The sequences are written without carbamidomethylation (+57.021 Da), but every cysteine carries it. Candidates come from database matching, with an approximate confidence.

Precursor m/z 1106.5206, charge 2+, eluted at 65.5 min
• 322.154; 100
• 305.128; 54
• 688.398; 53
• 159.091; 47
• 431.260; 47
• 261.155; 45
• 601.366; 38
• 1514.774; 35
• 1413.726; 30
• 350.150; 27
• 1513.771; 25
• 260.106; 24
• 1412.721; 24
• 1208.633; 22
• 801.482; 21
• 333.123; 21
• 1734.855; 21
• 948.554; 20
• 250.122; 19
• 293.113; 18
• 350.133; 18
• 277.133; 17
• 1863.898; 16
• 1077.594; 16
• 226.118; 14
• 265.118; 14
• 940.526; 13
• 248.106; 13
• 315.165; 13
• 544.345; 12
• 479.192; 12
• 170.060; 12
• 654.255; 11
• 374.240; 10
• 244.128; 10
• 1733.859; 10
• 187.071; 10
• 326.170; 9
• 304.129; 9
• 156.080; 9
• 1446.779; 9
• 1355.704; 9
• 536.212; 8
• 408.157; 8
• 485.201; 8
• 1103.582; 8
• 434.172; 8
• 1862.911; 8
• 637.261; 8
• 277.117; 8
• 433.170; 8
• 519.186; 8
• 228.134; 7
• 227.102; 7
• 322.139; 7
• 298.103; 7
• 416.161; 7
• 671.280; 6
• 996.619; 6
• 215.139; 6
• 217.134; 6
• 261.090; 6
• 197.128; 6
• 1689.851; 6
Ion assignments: 261.155 = y2 +NK | 374.240 = y3 +I | 431.260 = y4 +G | 544.345 = y5 +L | 601.366 = y6 +G | 688.398 = y7 +S | 801.482 = y8 +L | 948.554 = y9 +F | 1077.594 = y10 +E | 1208.633 = y11 +M | 1355.704 = y12 +F | 1412.721 = y13 +G | 1513.771 = y14 +T | 1733.859 = y16 +GY | 1862.911 = y17 +E | 350.150 = b2 +WY | 479.192 = b3 +E | 536.212 = b4 +G | 244.128 = y2-NH3 | 322.154 = a2 | 187.071 = EG internal | 228.134 = IN internal | 261.090 = ME internal | 265.118 = YT internal | 277.117 = EF internal | 293.113 = YE internal | 304.129 = GYT-H2O internal | 315.165 = SGLG internal | 322.139 = GYT internal | 350.133 = YEG internal | 408.157 = FME internal | 159.091 = W immonium | 1413.726 = y13+i | 1514.774 = y14+i | 1863.898 = y17+i
Assignment: WYEGYTGFMEFLSGLGINK
Confidence: 99%
Precursor error: -3.6 ppm
Matched intensity: 69%
Bonds covered: 16 of 18
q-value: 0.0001
From protein: Lipoprotein (Cthe_1098, A3DEF1)
Protein positions: 285-303
Organism: Acetivibrio thermocellus
Observed mass: 2211.027 Da
Residues whose order the peaks leave open: W1-Y2, N18-K19

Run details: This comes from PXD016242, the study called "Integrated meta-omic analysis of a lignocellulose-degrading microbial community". Experimental condition: organism: SEM1b microbial consortium (Ruminiclostridium thermocellum, Coprothermobacter proteolyticus, Methanothermobacter thermautotrophicus and others); material: cells from culture; medium: spruce cellulose medium; time: 18 h. The digesting enzyme was trypsin. Measured on Q Exactive (HCD).